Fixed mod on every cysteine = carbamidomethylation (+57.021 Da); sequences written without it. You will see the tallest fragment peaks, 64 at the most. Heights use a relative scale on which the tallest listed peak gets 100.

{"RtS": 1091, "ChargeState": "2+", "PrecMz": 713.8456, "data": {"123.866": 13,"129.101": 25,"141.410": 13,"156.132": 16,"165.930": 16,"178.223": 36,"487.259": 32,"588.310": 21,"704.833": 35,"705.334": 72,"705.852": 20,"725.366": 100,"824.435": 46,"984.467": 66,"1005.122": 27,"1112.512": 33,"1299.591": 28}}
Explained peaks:
ion	m/z
y5	487.259
y6 +T	588.310
y7 +H	725.366
y8 +V	824.435
y9 +C	984.467
y10 +Q	1112.512
p-18(2+)	704.833
p-17(2+)	705.334
Top hit: KGEQCVHTASGPR (0.99)
Mods: only the fixed ones; Formula: C57H95N21O20S; Calculated monoisotopic mass: 1425.6783 Da; Error: -1.2 ppm; Share of listed intensity explained: 68%; Bonds covered: 6 of 12; From protein: Neurogenic locus notch homolog protein 2 (NOTCH2, Q04721); Residues: 1353-1365; Organism: Homo sapiens; Residues the ladder does not order: K1-E3, A9-R13

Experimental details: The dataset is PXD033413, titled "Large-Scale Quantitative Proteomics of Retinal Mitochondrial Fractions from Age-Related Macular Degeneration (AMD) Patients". Sample origin: Homo sapiens. The proteins underwent trypsin digestion. Spectra from Orbitrap Fusion Lumos.